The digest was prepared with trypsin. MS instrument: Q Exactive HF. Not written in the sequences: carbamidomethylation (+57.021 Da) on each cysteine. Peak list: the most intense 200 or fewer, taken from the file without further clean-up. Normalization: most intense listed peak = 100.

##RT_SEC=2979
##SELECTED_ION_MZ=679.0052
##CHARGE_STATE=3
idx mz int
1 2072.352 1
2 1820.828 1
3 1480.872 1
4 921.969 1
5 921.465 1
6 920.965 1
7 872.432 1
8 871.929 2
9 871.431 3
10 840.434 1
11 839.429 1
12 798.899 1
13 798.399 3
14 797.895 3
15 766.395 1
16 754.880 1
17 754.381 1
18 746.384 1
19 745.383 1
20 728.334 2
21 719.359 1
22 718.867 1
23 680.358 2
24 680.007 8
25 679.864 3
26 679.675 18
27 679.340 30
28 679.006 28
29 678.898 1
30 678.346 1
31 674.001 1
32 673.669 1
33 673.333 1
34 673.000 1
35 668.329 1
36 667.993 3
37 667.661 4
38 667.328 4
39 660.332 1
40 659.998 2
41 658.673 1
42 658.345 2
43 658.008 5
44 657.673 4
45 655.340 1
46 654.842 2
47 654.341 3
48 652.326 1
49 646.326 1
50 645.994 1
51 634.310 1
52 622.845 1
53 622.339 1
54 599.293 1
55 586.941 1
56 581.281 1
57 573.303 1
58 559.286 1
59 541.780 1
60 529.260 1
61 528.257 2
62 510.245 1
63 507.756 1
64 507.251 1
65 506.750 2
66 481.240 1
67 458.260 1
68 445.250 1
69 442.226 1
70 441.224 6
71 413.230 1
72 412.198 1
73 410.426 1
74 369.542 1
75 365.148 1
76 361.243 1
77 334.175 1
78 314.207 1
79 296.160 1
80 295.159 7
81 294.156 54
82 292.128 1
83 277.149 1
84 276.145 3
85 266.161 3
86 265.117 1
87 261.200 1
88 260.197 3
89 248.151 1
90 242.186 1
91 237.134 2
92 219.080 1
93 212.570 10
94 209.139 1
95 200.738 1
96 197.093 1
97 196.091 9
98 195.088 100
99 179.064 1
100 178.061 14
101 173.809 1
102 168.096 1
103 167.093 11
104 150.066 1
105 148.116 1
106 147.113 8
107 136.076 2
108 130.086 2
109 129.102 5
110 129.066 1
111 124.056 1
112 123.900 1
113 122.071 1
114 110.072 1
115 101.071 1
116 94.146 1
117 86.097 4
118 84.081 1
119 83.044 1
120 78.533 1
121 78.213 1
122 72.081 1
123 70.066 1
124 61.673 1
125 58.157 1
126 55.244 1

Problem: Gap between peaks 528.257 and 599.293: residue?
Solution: Taking the difference yields 71.036, in agreement with alanine (A), residue mass 71.037.

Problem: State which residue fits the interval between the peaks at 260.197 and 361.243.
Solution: That is a gap of 101.046, so it matches threonine (T) (residue mass 101.048).

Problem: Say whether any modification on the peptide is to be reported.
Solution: Yes, it has oxidation on M14.

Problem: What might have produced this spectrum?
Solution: GHVFSAEQRPGTPM[Oxidation]YTLK
How sure: 99%
Next best: n/a

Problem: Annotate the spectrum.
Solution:
- 195.088: b(2)
- 294.156: b(3)
- 679.340: precursor+++ isotope
- 679.006: precursor+++
- 679.675: precursor+++ 2nd isotope
- 167.093: a(2)
- 196.091: b(2) isotope
- 147.113: y(1)
- 680.007: precursor+++ 3rd isotope
- 295.159: b(3) isotope
- 441.224: b(4)
- 658.008: precursor-CH4SO+++ isotope
- 129.102: y(1)-H2O
- 657.673: precursor-CH4SO+++
- 86.097: imm(L/I)
- 654.341: y(11)++
- 260.197: y(2)
- 266.161: a(3)
- 276.145: b(3)-H2O
- 871.431: y(15)++
- 798.399: y(14)++ isotope
- 797.895: y(14)++
- 871.929: y(15)++ isotope
- 528.257: b(5)
- 136.076: imm(Y)
- 654.842: y(11)++ isotope
- 506.750: b(9)++
- 658.345: precursor-CH4SO+++ 2nd isotope
- 130.086: y(1)-NH3
- 237.134: HV internal
- 728.334: b(7)
- 659.998: y(17)+++
- 754.381: y(13)++
- 361.243: y(3)
- 84.081: imm(K-NH3)
- 442.226: b(4) isotope
- 673.333: precursor-NH3+++
- 110.072: imm(H)
- 413.230: a(4)
- 660.332: y(17)+++ isotope
- 839.429: y(15)-CH4SO++
- 872.432: y(15)++ 2nd isotope
- 209.139: HV-CO internal
- 599.293: b(6)
- 634.310: b(12)++
- 920.965: y(16)++
- 673.669: precursor-NH3+++ isotope
- 921.465: y(16)++ isotope
- 798.899: y(14)++ 2nd isotope
- 296.160: b(3) 2nd isotope
- 673.000: precursor-H2O+++
- 745.383: y(13)-H2O++
- 622.339: y(11)-CH4SO++
- 242.186: y(2)-H2O
- 507.251: b(9)++ isotope
- 72.081: imm(V)
- 658.673: precursor-CH4SO+++ 3rd isotope
- 70.066: imm(P)
- 622.845: y(11)-CH4SO++ isotope
- 674.001: precursor-NH3+++ 2nd isotope
- 754.880: y(13)++ isotope
- 921.969: y(16)++ 2nd isotope
- 510.245: b(5)-H2O
- 507.756: b(9)++ 2nd isotope
- 148.116: y(1) isotope
- 261.200: y(2) isotope
- 277.149: b(3)-H2O isotope
- 168.096: a(2) isotope
- 718.867: y(12)++
- 101.071: imm(Q)
- 655.340: y(11)++ 2nd isotope
- 529.260: b(5) isotope
- 334.175: VFS internal
- 581.281: b(6)-H2O
- 265.117: YT internal
- 197.093: b(2) 2nd isotope